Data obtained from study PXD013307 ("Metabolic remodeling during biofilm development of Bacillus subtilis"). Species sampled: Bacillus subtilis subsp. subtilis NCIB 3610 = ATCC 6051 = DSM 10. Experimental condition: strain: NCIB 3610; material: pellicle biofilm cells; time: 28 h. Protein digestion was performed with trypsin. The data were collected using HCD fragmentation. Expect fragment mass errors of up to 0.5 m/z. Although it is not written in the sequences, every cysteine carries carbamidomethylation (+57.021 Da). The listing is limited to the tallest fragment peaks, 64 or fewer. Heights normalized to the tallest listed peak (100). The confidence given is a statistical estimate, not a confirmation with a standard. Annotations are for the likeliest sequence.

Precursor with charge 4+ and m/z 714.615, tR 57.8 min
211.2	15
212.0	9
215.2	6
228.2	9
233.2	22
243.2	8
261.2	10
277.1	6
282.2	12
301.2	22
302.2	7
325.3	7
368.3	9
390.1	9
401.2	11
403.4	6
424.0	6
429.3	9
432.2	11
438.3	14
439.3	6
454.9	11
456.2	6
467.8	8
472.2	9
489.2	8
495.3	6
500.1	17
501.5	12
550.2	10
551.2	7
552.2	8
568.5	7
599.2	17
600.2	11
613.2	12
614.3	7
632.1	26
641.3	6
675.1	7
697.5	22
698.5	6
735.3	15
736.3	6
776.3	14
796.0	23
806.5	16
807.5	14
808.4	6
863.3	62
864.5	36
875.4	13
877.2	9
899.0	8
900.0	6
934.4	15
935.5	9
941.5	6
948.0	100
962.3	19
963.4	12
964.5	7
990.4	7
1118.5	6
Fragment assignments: 489.2 = y4, 675.1 = y6, 776.3 = y7, 875.4 = y8, 438.3 = y8^2+, 990.4 = y9, 1118.5 = y10, 641.3 = y11^2+, 899.0 = y16^2+, 211.2 = b3^2+, 550.2 = b4, 735.3 = b6, 368.3 = b6^2+, 432.2 = b8^2+, 962.3 = b9, 401.2 = y3-NH3, 472.2 = y4-NH3, 863.3 = b8 or y15^2+, 736.3 = b6 M+1, 963.4 = b9 M+1
ID: RTYEQGAGVPALFAIYQDVTGEARDK (confidence 99%)
PTMs: none
Formula: C126H195N35O41
Calculated monoisotopic mass: 2854.4250 Da
Matched intensity: 31%
Bond coverage: 13 of 25
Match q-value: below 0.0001
Protein match: Ketol-acid reductoisomerase (NADP(+)) (ilvC, P37253)
Protein positions: 138-163
Species: Bacillus subtilis
Observed mass: 2854.431 Da
Residues whose order the peaks leave open: R1-Y3, Q5-G6, A7-G8, A11-I15, G21-E22, A23-K26